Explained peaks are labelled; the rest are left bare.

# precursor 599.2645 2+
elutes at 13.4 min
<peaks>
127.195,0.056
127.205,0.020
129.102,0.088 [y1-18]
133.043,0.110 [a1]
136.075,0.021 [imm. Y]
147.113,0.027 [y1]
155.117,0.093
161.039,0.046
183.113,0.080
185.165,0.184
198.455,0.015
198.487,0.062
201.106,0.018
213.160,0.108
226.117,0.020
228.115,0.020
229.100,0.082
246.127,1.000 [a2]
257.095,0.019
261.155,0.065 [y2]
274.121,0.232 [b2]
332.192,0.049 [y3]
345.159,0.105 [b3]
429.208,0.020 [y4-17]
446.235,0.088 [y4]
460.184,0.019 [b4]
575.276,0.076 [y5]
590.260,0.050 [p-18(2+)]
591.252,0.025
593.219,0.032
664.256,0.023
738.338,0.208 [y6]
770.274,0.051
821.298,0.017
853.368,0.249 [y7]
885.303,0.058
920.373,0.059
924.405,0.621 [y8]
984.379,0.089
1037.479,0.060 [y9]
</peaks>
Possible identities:
- C(cam)LADYENANK, probability 99%
Theoretical neutral mass: 1196.5132 Da
Intensity explained: 72%
Bond coverage: 9 of 9
Protein: Sorting nexin (Snx6, A0A2B4RPA5)
Residues: 313-322
Precursor neutral mass: 1196.514 Da
Order not fixed by the main ion series: none

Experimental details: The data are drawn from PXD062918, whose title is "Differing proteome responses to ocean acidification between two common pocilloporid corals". Biological source: Stylophora pistillata. The sample: material: whole body tissue; treatment: seawater pCO2 ~480 ppm (control); time: 62 days; medium: seawater at 28 C; method: Q Exactive HF, label-free. Digestion: trypsin. Ion dissociation was performed by HCD.